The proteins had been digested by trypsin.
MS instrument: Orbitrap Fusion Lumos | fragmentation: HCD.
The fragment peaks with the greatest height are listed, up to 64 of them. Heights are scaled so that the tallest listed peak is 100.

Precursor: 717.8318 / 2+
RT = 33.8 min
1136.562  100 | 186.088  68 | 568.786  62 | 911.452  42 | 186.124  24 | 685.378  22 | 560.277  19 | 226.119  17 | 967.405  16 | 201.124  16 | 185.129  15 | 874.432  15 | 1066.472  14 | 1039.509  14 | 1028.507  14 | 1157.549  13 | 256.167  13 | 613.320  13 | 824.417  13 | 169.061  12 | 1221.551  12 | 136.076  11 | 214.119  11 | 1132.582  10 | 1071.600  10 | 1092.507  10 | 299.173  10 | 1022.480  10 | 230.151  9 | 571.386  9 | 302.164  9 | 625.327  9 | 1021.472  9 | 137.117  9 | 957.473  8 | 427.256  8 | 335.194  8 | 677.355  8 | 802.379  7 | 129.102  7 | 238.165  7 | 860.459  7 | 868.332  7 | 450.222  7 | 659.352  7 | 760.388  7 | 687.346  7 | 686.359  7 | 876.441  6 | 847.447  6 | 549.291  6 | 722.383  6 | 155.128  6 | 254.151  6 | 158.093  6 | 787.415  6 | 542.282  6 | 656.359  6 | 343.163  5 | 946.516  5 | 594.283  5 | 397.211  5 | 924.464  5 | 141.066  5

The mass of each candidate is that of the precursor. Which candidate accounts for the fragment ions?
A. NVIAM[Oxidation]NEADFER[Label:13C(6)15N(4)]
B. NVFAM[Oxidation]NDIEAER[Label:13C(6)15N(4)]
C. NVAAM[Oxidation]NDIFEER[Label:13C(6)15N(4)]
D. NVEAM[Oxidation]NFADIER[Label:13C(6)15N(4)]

Option: D; peptide: NVEAM[Oxidation]NFADIER[Label:13C(6)15N(4)]. Matched b and y ions by option: 3 for A, 3 for B, 3 for C and 11 for D.

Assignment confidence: 99%
Ions assigned:
* 185.13 = y1+
* 427.26 = y3+
* 542.28 = y4+
* 613.32 = y5+
* 760.39 = y6+
* 874.43 = y7+
* 1021.47 = y8+
* 1092.51 = y9+
* 1221.55 = y10+
* 214.12 = b2+
* 343.16 = b3+
* 957.47 = y8-CH4SO+
* 1028.51 = y9-CH4SO+
* 1157.55 = y10-CH4SO+
* 186.12 = a2+
* 1022.48 = y8+ 13C